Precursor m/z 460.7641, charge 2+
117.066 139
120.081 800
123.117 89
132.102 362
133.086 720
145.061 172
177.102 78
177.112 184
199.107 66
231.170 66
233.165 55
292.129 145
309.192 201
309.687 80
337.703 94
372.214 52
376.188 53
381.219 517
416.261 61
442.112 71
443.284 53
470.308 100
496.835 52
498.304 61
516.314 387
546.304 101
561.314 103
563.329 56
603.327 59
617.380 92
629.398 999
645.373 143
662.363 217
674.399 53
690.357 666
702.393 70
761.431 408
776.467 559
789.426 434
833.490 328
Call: SGFLREVL
Match probability: 99%
Modified residues: none
Precursor mass error: +1.0 ppm
Intensity explained: 66%
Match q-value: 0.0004
Assigned peaks: y(1)+ = 132.10; y(2)+ = 231.17; y(4)+ = 516.31; y(5)+ = 629.40; y(6)+ = 776.47; y(7)+ = 833.49; b(2)+ = 145.06; b(3)+ = 292.13; b(5)+ = 561.31; b(6)+ = 690.36; b(7)+ = 789.43; y(4)-H2O+ = 498.30; a(2)+ = 117.07; a(6)+ = 662.36; a(7)+ = 761.43; FLRE internal = 546.30; imm. F = 120.08

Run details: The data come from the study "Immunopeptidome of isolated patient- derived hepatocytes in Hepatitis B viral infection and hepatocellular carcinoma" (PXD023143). The biological material was derived from Homo sapiens. HLA-I immunoprecipitation from isolated hepatocytes; peptides eluted with 0.15% TFA, 10 kDa filtered, C18/HLB desalted; nanoLC (50 cm C18, 2 h gradient) on Orbitrap Fusion Lumos, positive mode, DDA with HCD fragmentation. Experimental condition: extract: HLA-I bound peptides (immunoprecipitation). There was no protease digestion in this experiment. Instrument: Orbitrap Fusion Lumos (fragmentation by HCD).